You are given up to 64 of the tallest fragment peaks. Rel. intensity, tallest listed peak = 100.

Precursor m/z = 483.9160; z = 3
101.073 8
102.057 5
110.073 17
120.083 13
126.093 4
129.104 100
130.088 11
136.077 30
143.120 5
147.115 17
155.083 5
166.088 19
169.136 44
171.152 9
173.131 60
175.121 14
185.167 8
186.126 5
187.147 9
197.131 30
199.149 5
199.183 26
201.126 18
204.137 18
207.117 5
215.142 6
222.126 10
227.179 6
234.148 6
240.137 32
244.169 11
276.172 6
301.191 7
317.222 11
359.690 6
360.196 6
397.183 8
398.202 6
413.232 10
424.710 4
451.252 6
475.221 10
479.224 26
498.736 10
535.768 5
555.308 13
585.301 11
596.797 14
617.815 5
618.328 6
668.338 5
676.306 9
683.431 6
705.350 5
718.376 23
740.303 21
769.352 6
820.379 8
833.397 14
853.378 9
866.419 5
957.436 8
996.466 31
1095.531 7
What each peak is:
102.057,a1
110.073,imm H
136.077,imm Y
175.121,y1
207.117,y3^2
240.137,b2-H2O
276.172,y2
359.690,y6^2
360.196,internal PVY
398.202,y10^3
413.232,y3
475.221,b8-NH3^2
498.736,y8^2
555.308,y5
596.797,y10^2
718.376,y6
833.397,y7
996.466,y8
1095.531,y9
Call: EKPVYDYAAHTR
Est. probability: 0.99
Mods: none; Theoretical neutral mass: 1448.7048 Da; Matched intensity: 29%; Backbone bonds with an ion: 9 of 11; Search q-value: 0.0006; Neutral mass: 1448.726 Da; Stretches of unproven order: E1-K2

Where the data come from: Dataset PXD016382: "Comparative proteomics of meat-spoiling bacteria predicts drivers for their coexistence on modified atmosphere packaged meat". Protease: trypsin. Instrument and fragmentation method: Q Exactive HF-X, HCD.